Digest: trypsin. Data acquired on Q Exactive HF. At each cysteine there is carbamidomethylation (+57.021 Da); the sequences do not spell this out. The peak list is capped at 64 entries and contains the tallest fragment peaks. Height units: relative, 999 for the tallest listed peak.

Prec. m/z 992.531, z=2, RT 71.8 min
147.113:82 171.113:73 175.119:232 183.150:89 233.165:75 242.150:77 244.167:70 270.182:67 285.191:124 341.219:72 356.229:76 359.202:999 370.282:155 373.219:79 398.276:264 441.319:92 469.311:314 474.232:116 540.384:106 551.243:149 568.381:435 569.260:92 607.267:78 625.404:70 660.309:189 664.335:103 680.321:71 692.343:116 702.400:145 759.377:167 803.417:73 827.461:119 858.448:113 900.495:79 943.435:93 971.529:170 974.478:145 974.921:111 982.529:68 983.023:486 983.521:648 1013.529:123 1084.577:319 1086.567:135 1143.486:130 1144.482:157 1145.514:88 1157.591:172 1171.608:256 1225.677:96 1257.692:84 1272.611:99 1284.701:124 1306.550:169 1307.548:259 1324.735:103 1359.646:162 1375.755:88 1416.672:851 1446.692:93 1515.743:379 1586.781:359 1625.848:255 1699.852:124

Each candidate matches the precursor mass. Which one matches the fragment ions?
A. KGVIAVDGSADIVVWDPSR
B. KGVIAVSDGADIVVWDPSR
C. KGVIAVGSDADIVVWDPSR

C. Matched fragment ions of the b and y series: 22 for A, 22 for B and 26 for C.

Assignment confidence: 99%
Assigned peaks: 359.202 -> y3 | 1416.672 -> y13 | 983.521 -> precursor-H2O++ | 568.381 -> b6 | 1515.743 -> y14 | 1586.781 -> y15 | 469.311 -> b5 | 398.276 -> b4 | 1625.848 -> b16 | 175.119 -> y1 | 660.309 -> y5 | 1157.591 -> y10 | 971.529 -> y8 | 759.377 -> y6 | 1359.646 -> y12 | 370.282 -> a4 | 1086.567 -> y9 | 1699.852 -> y16 | 285.191 -> b3 | 1013.529 -> b11 | 827.461 -> b9 | 474.232 -> y4 | 858.448 -> y7 | 540.384 -> a6 | 1324.735 -> b14 | 1272.611 -> y11 | 1225.677 -> b13 | 441.319 -> a5 | 171.113 -> int(AV) | 341.219 -> int(GVIA) | 680.321 -> y12++ | 625.404 -> b7 | 270.182 -> int(GVI)